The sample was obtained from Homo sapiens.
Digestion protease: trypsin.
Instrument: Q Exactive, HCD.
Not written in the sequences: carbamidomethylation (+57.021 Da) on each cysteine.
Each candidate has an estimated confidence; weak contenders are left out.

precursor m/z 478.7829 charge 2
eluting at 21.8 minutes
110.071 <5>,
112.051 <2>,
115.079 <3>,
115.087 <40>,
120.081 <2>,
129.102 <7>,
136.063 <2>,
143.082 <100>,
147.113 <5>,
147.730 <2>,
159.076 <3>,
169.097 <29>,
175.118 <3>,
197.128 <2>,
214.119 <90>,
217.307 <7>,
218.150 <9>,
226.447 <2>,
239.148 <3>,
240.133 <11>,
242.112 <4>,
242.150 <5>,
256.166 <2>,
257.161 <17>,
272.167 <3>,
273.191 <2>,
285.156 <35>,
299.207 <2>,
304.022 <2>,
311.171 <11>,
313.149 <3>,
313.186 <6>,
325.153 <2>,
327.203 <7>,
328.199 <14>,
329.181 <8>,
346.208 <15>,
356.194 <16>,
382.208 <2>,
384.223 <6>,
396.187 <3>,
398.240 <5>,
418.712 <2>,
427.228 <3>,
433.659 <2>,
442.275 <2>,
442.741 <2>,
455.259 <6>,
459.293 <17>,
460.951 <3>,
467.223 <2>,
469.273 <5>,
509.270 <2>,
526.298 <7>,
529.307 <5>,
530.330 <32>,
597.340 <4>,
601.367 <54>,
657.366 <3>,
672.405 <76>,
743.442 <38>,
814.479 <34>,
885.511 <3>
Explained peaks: y1 +K 147.113, y2 +A 218.150, y3 +Q 346.208, y4 +L 459.293, y5 +A 530.330, y6 +A 601.367, y7 +A 672.405, y8 +A 743.442, y9 +A 814.479, y10 +A 885.511, b2 +AA 143.082, b3 +A 214.119, b4 +A 285.156, b5 +A 356.194, b6 +A 427.228, y1-H2O 129.102, y3-H2O 328.199, y3-NH3 329.181, a2 115.087, a4 257.161, internal LQ 242.150, internal AAL 256.166, internal ALQ 313.186, internal AAAL 327.203, internal AALQ 384.223
Candidates: {"AAAAAAALQAK": "secure"}
Modified residues: none
Chemical formula: C41H73N13O13
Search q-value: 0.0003